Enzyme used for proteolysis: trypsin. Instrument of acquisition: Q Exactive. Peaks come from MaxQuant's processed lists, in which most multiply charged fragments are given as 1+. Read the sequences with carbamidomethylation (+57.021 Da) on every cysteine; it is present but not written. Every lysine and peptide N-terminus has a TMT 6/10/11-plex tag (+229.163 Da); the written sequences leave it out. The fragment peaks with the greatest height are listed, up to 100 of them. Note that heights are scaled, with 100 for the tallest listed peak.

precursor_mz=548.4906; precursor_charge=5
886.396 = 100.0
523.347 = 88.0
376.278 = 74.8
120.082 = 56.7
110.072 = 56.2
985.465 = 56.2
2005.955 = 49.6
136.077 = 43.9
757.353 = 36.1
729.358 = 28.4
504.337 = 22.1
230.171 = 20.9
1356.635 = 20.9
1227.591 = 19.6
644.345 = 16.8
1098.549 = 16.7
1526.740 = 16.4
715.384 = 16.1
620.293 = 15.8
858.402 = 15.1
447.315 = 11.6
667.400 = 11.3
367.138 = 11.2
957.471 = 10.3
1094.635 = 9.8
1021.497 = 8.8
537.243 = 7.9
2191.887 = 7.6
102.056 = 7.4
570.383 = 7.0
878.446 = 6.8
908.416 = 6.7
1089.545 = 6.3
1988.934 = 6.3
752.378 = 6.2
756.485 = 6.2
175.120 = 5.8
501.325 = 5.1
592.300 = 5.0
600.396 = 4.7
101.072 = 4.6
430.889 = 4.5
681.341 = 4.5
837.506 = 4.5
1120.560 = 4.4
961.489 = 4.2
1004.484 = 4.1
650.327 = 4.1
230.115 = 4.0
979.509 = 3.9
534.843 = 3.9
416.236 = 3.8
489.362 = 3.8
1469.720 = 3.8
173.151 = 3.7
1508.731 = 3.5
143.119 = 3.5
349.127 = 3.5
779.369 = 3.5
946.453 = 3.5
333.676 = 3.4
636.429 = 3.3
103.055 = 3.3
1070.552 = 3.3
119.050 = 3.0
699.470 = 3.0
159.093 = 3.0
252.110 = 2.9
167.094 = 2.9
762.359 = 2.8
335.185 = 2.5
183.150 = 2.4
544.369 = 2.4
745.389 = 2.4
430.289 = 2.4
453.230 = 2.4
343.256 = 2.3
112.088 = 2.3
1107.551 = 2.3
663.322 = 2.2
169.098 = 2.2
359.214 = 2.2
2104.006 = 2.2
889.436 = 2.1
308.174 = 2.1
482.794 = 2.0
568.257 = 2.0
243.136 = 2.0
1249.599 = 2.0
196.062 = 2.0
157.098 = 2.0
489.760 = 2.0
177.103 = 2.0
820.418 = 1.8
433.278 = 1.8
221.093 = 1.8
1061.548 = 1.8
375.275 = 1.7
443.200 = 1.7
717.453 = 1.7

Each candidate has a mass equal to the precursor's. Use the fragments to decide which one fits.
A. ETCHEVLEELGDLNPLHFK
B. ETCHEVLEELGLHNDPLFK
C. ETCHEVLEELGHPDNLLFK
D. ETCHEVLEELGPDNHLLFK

Chosen: B (ETCHEVLEELGLHNDPLFK). A count of matched b and y ions gives 12 for A, 15 for B, 13 for C and 13 for D.

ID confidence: 99%
What each peak is:
376.278,y1 +K
523.347,y2 +F
636.429,y3 +L
359.214,b1 +E
620.293,b3 +TC
757.353,b4 +H
886.396,b5 +E
985.465,b6 +V
1098.549,b7 +L
1227.591,b8 +E
1356.635,b9 +E
1469.720,b10 +L
1526.740,b11 +G
820.418,b12(2+) +L
2005.955,b15 +HND
1508.731,b11-H2O
1988.934,b15-NH3
592.300,a3
729.358,a4
858.402,a5
957.471,a6
1070.552,a7
243.136,internal LE
252.110,internal HN
308.174,internal GLH
367.138,internal HND
102.056,imm. E
110.072,imm. H
120.082,imm. F
230.171,cleaved tag